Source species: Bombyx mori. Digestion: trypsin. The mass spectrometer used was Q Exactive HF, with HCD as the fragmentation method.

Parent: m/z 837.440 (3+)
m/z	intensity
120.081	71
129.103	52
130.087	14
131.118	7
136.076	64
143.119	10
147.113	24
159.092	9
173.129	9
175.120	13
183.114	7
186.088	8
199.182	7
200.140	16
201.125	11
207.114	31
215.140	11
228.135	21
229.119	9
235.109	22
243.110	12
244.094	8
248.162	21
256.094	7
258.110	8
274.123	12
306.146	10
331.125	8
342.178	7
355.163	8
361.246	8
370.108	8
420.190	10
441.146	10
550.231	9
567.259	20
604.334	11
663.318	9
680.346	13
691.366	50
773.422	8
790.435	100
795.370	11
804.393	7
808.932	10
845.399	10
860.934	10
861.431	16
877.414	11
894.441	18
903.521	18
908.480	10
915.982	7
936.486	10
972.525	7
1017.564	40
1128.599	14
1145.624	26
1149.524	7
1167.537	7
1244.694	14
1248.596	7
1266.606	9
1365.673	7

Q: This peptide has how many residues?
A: The peptide is 23 residues long.

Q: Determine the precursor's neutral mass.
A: Computed: 2509.298 Da. Method: (m/z − 1.00728) × 3.

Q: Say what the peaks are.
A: 147.113 -> y1 +K, 248.162 -> y2 +T, 361.246 -> y3 +I, 604.334 -> y5 +NE, 691.366 -> y6 +S, 790.435 -> y7 +V, 903.521 -> y8 +I, 1017.564 -> y9 +N, 1145.624 -> y10 +Q, 1244.694 -> y11 +V, 808.932 -> y15(2+), 915.982 -> y17(2+) +DV, 972.525 -> y18(2+) +I, 235.109 -> b2 +SF, 306.146 -> b3 +A, 420.190 -> b4 +N, 567.259 -> b5 +F, 680.346 -> b6 +I, 795.370 -> b7 +D, 894.441 -> b8 +V, 1167.537 -> b11 +N[+0.9840]GT, 1266.606 -> b12 +V, 1365.673 -> b13 +V, 129.103 -> y1-H2O, 130.087 -> y1-NH3, 1128.599 -> y10-NH3, 550.231 -> b5-NH3, 663.318 -> b6-NH3, 877.414 -> b8-NH3, 1149.524 -> b11-H2O, 1248.596 -> b12-H2O, 207.114 -> a2, 173.129 -> internal TV-CO, 183.114 -> internal TV-H2O, 186.088 -> internal AN, 200.140 -> internal VQ-CO, 201.125 -> internal TV, 215.140 -> internal IT, 228.135 -> internal VQ, 229.119 -> internal ID, 243.110 -> internal QN, 244.094 -> internal NE, 331.125 -> internal SNE, 342.178 -> internal VQN, 120.081 -> imm. F

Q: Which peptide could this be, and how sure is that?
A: SFANFIDVN[+0.9840]GTVVQNIVSNEITK, fairly high, 95%